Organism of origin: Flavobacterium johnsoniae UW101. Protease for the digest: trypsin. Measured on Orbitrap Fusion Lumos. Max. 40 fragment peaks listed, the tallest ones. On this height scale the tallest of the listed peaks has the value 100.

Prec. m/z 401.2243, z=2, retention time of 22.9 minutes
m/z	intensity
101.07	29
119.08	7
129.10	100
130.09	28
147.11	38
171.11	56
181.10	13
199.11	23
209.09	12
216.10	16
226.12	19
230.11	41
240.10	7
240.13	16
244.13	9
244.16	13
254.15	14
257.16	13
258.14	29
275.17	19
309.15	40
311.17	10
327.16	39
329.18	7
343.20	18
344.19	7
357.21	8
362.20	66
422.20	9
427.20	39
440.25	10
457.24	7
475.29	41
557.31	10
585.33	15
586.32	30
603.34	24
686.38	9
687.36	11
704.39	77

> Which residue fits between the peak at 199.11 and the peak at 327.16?
The match is glutamine (Q): gap 128.05, residue mass 128.06.

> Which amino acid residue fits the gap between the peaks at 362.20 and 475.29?
Gap of 113.09 observed, consistent with residue mass 113.08 for leucine or isoleucine (L/I).

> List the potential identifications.
PTQLSQK
Confidence: high

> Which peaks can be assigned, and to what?
101.07  Imm-Q
129.10  y1-H2O
130.09  y1-NH3
147.11  y1
171.11  a2
181.10  b2-H2O
199.11  b2
216.10  internal-SQ
230.11  internal-TQ
257.16  y2-H2O
258.14  y2-NH3
275.17  y2
309.15  b3-H2O
311.17  internal-QLS-H2O
327.16  b3
329.18  internal-QLS
343.20  internal-TQL
344.19  y3-H2O
362.20  y3
440.25  b4
457.24  internal-QLSQ
475.29  y4
585.33  y5-H2O
586.32  y5-NH3
603.34  y5
686.38  y6-H2O
687.36  y6-NH3
704.39  y6

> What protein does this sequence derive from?
Chaperone DnaJ domain protein (Fjoh_2374, A5FHB1), residues 285 to 291.

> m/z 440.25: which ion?
The peak at m/z 440.25 comes from b4, that is, the first 4 residues (PTQL), charge 1+.

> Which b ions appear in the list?
b2, b3 and b4.